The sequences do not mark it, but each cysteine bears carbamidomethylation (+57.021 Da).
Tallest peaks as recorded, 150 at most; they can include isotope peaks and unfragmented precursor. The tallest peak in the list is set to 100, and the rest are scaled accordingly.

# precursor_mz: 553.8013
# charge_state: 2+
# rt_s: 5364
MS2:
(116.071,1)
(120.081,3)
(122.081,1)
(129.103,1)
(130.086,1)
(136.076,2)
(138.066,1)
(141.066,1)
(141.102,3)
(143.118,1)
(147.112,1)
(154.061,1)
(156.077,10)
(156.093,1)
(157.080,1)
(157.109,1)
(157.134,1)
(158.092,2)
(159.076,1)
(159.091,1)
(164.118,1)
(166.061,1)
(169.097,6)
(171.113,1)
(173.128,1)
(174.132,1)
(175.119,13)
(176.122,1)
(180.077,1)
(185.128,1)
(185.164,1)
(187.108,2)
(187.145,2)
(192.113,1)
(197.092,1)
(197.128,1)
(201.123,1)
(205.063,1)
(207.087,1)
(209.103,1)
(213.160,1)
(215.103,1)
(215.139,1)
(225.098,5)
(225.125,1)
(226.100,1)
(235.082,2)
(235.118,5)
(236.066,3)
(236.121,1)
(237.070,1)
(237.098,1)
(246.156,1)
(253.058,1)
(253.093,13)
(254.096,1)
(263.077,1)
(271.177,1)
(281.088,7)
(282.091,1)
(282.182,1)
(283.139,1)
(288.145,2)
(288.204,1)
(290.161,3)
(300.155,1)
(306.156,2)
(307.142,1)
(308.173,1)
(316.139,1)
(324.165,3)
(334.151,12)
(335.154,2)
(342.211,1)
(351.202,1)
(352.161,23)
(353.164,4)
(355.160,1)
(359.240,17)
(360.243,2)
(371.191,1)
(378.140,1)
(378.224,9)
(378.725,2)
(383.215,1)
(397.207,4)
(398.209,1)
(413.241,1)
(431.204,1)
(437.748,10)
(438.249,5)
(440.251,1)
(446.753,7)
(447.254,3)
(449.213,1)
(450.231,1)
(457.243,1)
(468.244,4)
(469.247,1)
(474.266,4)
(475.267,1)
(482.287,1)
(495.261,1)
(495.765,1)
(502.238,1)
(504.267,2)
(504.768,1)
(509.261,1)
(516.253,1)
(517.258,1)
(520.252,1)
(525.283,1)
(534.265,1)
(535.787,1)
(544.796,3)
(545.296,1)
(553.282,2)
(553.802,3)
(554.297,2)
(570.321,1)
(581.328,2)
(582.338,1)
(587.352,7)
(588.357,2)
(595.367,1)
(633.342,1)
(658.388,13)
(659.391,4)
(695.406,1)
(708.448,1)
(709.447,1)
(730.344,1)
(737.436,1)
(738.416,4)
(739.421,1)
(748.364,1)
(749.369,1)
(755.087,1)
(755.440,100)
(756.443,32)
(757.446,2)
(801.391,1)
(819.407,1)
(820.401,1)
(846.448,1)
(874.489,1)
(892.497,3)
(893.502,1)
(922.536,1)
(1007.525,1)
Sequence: VDHPALDAIR (0.99)
Modifications: none
Elemental formula: C48H79N15O15
Monoisotopic mass: 1105.5880 Da
Precursor error: +0.0 ppm
Explained intensity: 83%
Bond coverage: 9 of 9
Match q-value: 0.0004
Protein: ABC transporter, periplasmic substrate-binding protein (Rmet_1211, Q1LP29)
Residues: 37-46
Protein's organism: Cupriavidus metallidurans
Order not shown by the fragments: none
Interpreted peaks: y1 (175.119), y2 (288.204), y3 (359.240), y4 (474.266), y5 (587.352), y6 (658.388), y7 (755.440), y7 2+ (378.224), y8 (892.497), y8 2+ (446.753), y9 (1007.525), y9 2+ (504.267), b2 (215.103), b3 (352.161), b4 (449.213), b5 (520.252), b7 (748.364), b8 (819.407), y1-H2O (157.109), y1-NH3 (158.092), y2-NH3 (271.177), y3-NH3 (342.211), y4-NH3 (457.243), y5-NH3 (570.321), y7-H2O (737.436), y7-NH3 (738.416), y8-H2O (874.489), y8-H2O 2+ (437.748), y9-H2O 2+ (495.261), b2-H2O (197.092), b3-H2O (334.151), b4-H2O (431.204), b5-H2O (502.238), b8-H2O (801.391), a2 (187.108), a3 (324.165), p-H2O 2+ (544.796), p 2+ (553.802), PA-CO internal (141.102), AL-CO internal (157.134), PA internal (169.097), AL internal (185.128), DH-CO internal (225.098), HP internal (235.118), DH internal (253.093), PAL internal (282.182), ALD internal (300.155), HPA internal (306.156), ALDA internal (371.191), PALD internal (397.207), LDAI internal (413.241), PALDA internal (468.244), PALDAI internal (581.328), y1 M+1 (176.122), DH-CO internal M+1 (226.100), HP internal M+1 (236.121), DH internal M+1 (254.096), b3-H2O M+1 (335.154), b3 M+1 (353.164), y3 M+1 (360.243), y7 2+ M+1 (378.725), PALD internal M+1 (398.209), y8-H2O 2+ M+1 (438.249), y8 2+ M+1 (447.254), PALDA internal M+1 (469.247), y4 M+1 (475.267), y9-H2O 2+ M+1 (495.765), y9 2+ M+1 (504.768), p-H2O 2+ M+1 (545.296), y5 M+1 (588.357), y6 M+1 (659.391), y7-NH3 M+1 (739.421), b7 M+1 (749.369), y7 M+1 (756.443), y7 M+2 (757.446), y8 M+1 (893.502)

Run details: The sample was sourced from Cupriavidus metallidurans CH34. Sample conditions: medium: Tris-buffered mineral salt medium with sodium gluconate. Proteins were proteolysed with trypsin. Tandem mass spectra were obtained on Orbitrap Exploris 480 by means of HCD fragmentation.